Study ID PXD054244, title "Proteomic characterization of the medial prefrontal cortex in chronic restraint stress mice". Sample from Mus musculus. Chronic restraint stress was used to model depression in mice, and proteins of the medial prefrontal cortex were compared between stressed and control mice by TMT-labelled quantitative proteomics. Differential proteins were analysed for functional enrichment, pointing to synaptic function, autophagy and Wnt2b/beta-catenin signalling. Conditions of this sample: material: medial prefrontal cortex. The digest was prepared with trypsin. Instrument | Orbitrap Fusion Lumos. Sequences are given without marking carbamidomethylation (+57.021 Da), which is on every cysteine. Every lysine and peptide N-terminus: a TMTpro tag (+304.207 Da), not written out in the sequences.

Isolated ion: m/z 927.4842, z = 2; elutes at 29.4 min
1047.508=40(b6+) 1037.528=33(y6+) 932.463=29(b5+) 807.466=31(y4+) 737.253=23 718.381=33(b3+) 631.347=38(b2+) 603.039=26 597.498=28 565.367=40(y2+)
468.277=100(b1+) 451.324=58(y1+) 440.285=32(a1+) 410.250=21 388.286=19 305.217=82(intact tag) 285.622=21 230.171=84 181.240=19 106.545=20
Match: YYSVDDNQNK 99%
PTMs: only the fixed ones | Calculated mass: 1852.9452 Da | Error: +4.6 ppm | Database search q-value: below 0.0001 | Precursor neutral mass: 1852.954 Da | Order not fixed by the main ion series: N7-Q8